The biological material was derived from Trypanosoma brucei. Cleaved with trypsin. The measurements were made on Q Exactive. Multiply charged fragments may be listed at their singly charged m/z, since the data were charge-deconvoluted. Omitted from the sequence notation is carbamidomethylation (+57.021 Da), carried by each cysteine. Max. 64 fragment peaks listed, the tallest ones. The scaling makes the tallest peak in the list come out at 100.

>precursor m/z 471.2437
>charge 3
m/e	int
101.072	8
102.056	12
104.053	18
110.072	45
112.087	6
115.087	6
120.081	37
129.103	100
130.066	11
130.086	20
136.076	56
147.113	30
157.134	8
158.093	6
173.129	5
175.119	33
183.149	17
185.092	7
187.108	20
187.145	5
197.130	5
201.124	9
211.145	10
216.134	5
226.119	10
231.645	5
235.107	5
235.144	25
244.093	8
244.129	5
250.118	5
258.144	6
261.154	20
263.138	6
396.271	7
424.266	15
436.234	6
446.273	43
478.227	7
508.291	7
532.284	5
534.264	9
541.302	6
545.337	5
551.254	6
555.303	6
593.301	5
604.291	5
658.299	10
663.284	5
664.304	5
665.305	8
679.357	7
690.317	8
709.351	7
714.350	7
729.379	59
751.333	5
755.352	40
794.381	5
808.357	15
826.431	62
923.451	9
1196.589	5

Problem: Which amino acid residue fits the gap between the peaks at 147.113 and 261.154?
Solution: With a residue mass of 114.043, asparagine (N) matches the gap of 114.041.

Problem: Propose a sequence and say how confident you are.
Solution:
1) SKDQLHVDLDNK: 0.99

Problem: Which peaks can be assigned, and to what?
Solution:
| m/z | ion |
|---|---|
| 147.113 | y1+ |
| 261.154 | y2+ |
| 604.291 | y5+ |
| 1196.589 | y10+ |
| 216.134 | b2+ |
| 709.351 | b6+ |
| 923.451 | b8+ |
| 129.103 | y1-H2O+ |
| 130.086 | y1-NH3+ |
| 244.129 | y2-NH3+ |
| 532.284 | y9-H2O++ |
| 101.072 | immonium Q |
| 110.072 | immonium H |

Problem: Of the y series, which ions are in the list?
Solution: y1, y2, y5 and y10.

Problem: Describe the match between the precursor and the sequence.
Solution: The mass error is -0.7 ppm, as the calculated m/z is 471.2440.

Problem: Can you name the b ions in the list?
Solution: b2, b6 and b8.

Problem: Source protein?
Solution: RESC1/2 CYTH-like domain-containing protein (Tb07.22O10.680, Q57XL7), residues 301 to 312.